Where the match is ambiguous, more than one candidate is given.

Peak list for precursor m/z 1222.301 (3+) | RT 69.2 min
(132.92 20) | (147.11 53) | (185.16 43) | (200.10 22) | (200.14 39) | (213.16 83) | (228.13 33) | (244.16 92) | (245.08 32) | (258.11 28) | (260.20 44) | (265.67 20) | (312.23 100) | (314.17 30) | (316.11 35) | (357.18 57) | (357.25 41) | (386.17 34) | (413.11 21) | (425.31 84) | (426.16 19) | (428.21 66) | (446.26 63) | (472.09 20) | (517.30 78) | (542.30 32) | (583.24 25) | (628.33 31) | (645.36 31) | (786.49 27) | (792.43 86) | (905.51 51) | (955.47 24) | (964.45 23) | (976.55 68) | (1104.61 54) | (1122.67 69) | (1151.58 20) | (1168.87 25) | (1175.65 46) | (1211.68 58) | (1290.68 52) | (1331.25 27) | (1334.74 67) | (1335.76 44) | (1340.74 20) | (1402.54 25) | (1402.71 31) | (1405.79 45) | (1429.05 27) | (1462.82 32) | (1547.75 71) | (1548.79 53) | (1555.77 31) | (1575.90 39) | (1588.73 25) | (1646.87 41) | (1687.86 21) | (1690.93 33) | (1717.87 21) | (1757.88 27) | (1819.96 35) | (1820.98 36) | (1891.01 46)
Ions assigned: 147.11 [y1 +K], 260.20 [y2 +L], 446.26 [y4 +GE], 517.30 [y5 +A], 645.36 [y6 +Q], 792.43 [y7 +F], 905.51 [y8 +L], 976.55 [y9 +A], 1104.61 [y10 +Q], 1175.65 [y11 +A], 1290.68 [y12 +D], 1547.75 [y14 +EQ], 1646.87 [y15 +V], 1151.58 [y32+++], 213.16 [b2 +LV], 312.23 [b3 +V], 425.31 [b4 +L], 1122.67 [b10], 1334.74 [b12 +PD], 1405.79 [b13 +A], 1462.82 [b14 +G], 1575.90 [b15 +I], 1690.93 [b16 +D], 1819.96 [b17 +E], 1891.01 [b18 +A], 628.33 [y6-NH3], 1757.88 [y16-NH3], 1717.87 [y32-H2O++], 185.16 [a2], 200.10 [int QA], 200.14 [int QV-CO], 228.13 [int QV], 245.08 [int DE], 258.11 [int EQ], 316.11 [int DEA], 357.18 [int QVE], 386.17 [int DAQA], 428.21 [int EAQV]
What it could be: {"LVVLLQANRDPDAGIDEAQVEQDAQALFQAGELK": "99%"}
PTMs: none | Calculated mass: 3663.8744 Da | Bond coverage: 24 of 33 | Protein: Annexin A5 (ANXA5, P08758) | Organism: Homo sapiens | Neutral mass: 3663.881 Da | Order not shown by the fragments: L1-V2, L5-D10, P11-D12, E21-Q22, G31-E32

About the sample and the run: This one is from Homo sapiens. Sample conditions: clinical group: histologically normal; time: fetal; material: heart; extract: basic reversed-phase peptide fractionation; method: basic reversed-phase fractionation, LTQ Orbitrap Elite; fraction: 12. Fragmented by HCD.